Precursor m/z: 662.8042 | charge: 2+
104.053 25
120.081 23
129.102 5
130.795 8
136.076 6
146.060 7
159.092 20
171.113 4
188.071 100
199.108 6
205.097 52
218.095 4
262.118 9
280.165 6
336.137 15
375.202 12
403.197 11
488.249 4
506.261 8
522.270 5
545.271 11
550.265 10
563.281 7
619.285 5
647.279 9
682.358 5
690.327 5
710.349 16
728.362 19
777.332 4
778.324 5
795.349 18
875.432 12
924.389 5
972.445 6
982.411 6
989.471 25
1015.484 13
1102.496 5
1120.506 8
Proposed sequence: EPVPTGFFNMW
Probability correct: 0.90
Modified residues: none; Monoisotopic mass: 1323.5958 Da; Error: -1.5 ppm; Explained intensity: 54%; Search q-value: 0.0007; Observed mass: 1323.594 Da
Ions assigned: 104.053 [Imm-M], 120.081 [Imm-F], 159.092 [Imm-W], 199.108 [a2], 205.097 [y1], 262.118 [int FN], 336.137 [y2], 403.197 [int PTGF], 506.261 [b5-H2O], 550.265 [int PTGFF], 563.281 [b6-H2O], 710.349 [b7-H2O], 728.362 [b7], 875.432 [b8], 972.445 [b9-NH3], 982.411 [y8-NH3], 989.471 [b9], 1102.496 [b10-H2O], 1120.506 [b10]

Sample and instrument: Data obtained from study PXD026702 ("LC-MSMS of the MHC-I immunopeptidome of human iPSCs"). Origin (species): Homo sapiens. The peptides were not produced by a protease digestion step. The spectra were recorded on Q Exactive HF.